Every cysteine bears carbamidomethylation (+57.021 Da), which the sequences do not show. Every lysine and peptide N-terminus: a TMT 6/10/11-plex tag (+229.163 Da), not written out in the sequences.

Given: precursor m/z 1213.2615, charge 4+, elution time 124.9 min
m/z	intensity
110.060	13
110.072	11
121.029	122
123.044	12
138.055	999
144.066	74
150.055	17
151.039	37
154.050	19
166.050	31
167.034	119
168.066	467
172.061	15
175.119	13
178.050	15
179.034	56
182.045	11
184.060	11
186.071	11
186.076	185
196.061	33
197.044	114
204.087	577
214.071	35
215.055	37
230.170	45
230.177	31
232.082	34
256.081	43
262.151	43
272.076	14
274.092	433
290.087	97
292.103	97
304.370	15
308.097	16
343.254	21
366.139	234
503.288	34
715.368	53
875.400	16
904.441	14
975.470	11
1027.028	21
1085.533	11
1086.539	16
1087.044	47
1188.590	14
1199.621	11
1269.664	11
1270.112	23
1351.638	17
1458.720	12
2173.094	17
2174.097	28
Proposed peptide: LCPDCPLLAPLNDSR, glycosylated (about 2880 Da of glycan, composition uncertain) 0.90
Marked peaks: oxonium HexNAc fragment at 138.055, oxonium HexNAc fragment at 144.066, oxonium HexNAc-2H2O at 168.066, y1 at 175.119, oxonium HexNAc-H2O at 186.076, oxonium HexNAc at 204.087, tag ion at 230.170, y2 at 262.151, b1 at 343.254, oxonium HexHexNAc at 366.139, b2 at 503.288, b4 at 715.368, b5 at 875.400, b7 at 1085.533, Y1(2+) at 1087.044, Y2(2+) at 1188.590, b9 at 1269.664, Y1 at 2173.094, Y1 M+1 at 2174.097

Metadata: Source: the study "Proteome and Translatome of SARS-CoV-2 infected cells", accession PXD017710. The sample derives from Homo sapiens. The peptides result from digestion with trypsin. The mass spectrometer used was Q Exactive HF, with HCD as the fragmentation method.